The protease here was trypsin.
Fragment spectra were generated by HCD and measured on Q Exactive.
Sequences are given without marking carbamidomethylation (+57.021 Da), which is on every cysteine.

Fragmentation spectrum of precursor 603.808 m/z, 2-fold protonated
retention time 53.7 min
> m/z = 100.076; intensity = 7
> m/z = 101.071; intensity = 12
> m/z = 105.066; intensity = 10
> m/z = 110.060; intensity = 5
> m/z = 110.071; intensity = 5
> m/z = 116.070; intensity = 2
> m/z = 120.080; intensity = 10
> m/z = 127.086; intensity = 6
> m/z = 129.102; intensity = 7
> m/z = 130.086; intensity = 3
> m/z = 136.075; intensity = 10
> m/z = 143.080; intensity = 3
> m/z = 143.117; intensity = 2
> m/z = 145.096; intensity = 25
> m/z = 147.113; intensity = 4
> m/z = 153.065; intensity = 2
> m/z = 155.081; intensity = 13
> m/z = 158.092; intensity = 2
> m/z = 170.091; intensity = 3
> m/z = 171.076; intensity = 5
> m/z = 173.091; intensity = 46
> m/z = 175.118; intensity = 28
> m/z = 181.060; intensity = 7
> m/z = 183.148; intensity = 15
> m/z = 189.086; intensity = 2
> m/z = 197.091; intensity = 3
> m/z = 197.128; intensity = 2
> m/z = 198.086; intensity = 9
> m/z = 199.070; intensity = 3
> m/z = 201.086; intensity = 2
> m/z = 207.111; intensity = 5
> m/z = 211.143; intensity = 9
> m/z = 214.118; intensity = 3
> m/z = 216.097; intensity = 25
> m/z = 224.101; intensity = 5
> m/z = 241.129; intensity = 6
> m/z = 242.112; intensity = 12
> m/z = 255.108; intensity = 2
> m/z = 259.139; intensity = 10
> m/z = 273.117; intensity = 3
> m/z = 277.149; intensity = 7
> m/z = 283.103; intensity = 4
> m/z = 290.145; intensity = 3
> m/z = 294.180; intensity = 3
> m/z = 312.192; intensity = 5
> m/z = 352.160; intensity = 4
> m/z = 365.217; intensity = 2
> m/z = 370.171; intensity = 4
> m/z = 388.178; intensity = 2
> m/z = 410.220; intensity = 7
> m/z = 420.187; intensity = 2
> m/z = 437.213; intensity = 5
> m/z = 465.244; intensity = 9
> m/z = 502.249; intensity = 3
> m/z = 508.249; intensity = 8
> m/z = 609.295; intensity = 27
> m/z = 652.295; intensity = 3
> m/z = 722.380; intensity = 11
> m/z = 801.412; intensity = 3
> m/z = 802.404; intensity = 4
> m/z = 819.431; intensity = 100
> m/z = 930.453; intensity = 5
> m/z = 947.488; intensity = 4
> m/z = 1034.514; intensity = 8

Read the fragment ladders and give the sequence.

The precursor is at m/z 603.808, its charge is 2+, and its neutral mass is 1205.601 Da.

y-ion ladder, read starting at the C-terminus, from H2O plus a proton (19.018):
y1 175.118: +156.100 = R
y2 290.145: +115.027 = D
y3 437.213: +147.068 = F
y4 508.249: +71.036 = A
y5 609.295: +101.046 = T
y6 722.380: +113.085 = L/I
y7 819.431: +97.051 = P
y8 947.488: +128.057 = Q
y9 1034.514: +87.026 = S
End of the y ladder to MH+: 172.09 = possibly A + T

b ions read from the N-terminal end; the starting point is a proton (1.007):
b2 173.091: +172.084 = possibly A + T
b4 388.178: +215.087 = possibly N + T, or Q + S

Putting the steps together: <172.084>SQPLTAFDR. This is not a full sequence. I and L are not distinguished.

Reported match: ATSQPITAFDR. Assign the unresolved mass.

172.084: AT, 172.085 by calculation
The peptide's calculated mass is 1205.604 Da.

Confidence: 99%
Peak assignments:
101.07 imm(Q)
120.08 imm(F)
145.10 a2
155.08 b2-H2O
158.09 y1-NH3
171.08 int. TS-H2O
173.09 b2
175.12 y1
183.15 int. PI-CO
189.09 int. TS
198.09 int. SQ-H2O
211.14 int. PI
216.10 int. SQ
242.11 b3-H2O
273.12 y2-NH3
290.15 y2
294.18 int. PIT-H2O
312.19 int. PIT
370.17 b4-H2O
388.18 b4
410.22 y7(2+)
420.19 y3-NH3
437.21 y3
465.24 y8-H2O(2+)
508.25 y4
609.30 y5
722.38 y6
802.40 y7-NH3
819.43 y7
947.49 y8
1034.51 y9